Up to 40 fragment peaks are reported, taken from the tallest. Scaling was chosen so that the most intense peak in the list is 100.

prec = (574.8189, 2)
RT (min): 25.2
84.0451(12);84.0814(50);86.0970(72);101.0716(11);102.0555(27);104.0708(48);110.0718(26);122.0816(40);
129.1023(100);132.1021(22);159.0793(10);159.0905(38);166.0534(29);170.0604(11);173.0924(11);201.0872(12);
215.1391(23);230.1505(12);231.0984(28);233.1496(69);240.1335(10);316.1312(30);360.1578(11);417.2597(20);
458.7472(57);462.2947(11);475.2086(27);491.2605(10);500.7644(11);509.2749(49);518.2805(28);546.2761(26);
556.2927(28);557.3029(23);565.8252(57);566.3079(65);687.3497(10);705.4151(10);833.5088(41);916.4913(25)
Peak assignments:
- 84.0451: immonium E-H2O
- 84.0814: immonium K-NH3
- 86.0970: immonium L/I
- 102.0555: immonium E
- 132.1021: y1
- 159.0905: immonium W
- 215.1391: y2-H2O
- 230.1505: int. TK
- 233.1496: y2
- 316.1312: b2
- 417.2597: y7++
- 458.7472: b7++
- 462.2947: y4
- 500.7644: b8-NH3++
- 509.2749: b8++
- 566.3079: p-NH3++
- 687.3497: b5
- 705.4151: y6
- 833.5088: y7
- 916.4913: b7
Best match: WEKKDTKTL, 0.99
PTMs: none; Monoisotopic mass: 1147.6237 Da; Precursor error: -0.4 ppm; Explained intensity: 55%; Backbone bonds with an ion: 5 of 8; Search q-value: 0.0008; Protein: Intermembrane lipid transfer protein VPS13A (VPS13A, Q96RL7); Location: 1687-1695; Taxon: Homo sapiens; Precursor neutral mass: 1147.623 Da; Order not fixed by the main ion series: W1-E2, K4-D5, T6-K7

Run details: Sample source (organism): Homo sapiens. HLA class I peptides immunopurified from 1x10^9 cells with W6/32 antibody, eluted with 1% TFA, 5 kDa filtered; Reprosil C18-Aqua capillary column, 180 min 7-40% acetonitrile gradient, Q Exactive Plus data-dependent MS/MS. Sample conditions: strain: HMy2.C1R transfected with HLA-B*40:02; material: B lymphoblastoid cells; extract: HLA class I-bound peptides (W6/32 immunoaffinity, acid elution). Protease treatment was omitted before the peptides were measured. The technique used to fragment the peptides was HCD.